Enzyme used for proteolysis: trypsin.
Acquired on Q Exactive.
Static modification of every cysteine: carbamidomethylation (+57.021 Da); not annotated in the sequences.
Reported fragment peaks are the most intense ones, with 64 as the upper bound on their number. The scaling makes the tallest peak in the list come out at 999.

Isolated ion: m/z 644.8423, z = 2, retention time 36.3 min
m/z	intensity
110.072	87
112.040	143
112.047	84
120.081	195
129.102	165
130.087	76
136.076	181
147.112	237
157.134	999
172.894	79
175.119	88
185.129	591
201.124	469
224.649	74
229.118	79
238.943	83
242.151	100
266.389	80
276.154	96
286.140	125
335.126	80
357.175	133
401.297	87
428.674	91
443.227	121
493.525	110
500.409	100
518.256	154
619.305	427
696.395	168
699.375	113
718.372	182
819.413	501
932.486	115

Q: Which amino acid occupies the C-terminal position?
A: The residue is lysine (K).

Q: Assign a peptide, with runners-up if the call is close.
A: ALGDLTVTGNAEK
Match probability: 0.99

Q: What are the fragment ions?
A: y1 = 147.112 | y2 = 276.154 | y5 = 518.256 | y6 = 619.305 | y7 = 718.372 | y8 = 819.413 | b2 = 185.129 | b3 = 242.151 | b4 = 357.175 | y1-H2O = 129.102 | y1-NH3 = 130.087 | y4-H2O = 443.227 | a2 = 157.134 | internal TV = 201.124 | internal DL = 229.118 | internal LGD = 286.140

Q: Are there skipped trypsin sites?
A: No missed sites.

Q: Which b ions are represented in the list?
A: b2, b3 and b4.